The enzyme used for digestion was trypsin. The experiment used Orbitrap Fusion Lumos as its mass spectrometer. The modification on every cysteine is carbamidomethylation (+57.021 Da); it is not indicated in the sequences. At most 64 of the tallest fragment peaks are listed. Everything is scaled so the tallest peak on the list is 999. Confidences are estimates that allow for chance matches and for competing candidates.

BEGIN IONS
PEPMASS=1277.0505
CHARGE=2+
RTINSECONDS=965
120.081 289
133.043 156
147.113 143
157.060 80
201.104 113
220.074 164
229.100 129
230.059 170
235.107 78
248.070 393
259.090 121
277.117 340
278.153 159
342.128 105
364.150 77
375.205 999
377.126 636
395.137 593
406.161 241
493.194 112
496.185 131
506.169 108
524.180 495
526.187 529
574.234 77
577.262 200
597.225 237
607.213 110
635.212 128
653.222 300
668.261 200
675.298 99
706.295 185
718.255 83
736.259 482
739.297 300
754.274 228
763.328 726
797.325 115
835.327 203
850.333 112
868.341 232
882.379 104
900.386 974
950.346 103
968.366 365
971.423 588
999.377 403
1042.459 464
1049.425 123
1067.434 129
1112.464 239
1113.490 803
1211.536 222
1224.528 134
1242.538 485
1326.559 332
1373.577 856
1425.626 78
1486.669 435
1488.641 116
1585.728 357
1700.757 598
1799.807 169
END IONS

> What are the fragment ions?
147.113 = y1; 278.153 = y2; 375.205 = y3; 577.262 = y5; 763.328 = y7; 900.386 = y8; 971.423 = y9; 1042.459 = y10; 1113.490 = y11; 1242.538 = y12; 1373.577 = y13; 1486.669 = y14; 1585.728 = y15; 1700.757 = y16; 248.070 = b2; 395.137 = b3; 524.180 = b4; 653.222 = b5; 754.274 = b6; 968.366 = b8; 1067.434 = b9; 882.379 = y8-H2O; 1224.528 = y12-H2O; 230.059 = b2-H2O; 377.126 = b3-H2O; 506.169 = b4-H2O; 635.212 = b5-H2O; 736.259 = b6-H2O; 835.327 = b7-H2O; 950.346 = b8-H2O; 1049.425 = b9-H2O; 133.043 = a1; 220.074 = a2; 496.185 = a4; 201.104 = internal PM-CO; 229.100 = internal PM; 235.107 = internal SF; 259.090 = internal EE; 277.117 = internal FE; 364.150 = internal SFE; 406.161 = internal FEE; 493.194 = internal SFEE; 120.081 = imm. F

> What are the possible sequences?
{"CSFEETVDVLMEAAAHGESDPMK": "99%"}

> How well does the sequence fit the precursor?
The theoretical m/z is 1277.0507, which gives an error of -0.2 ppm.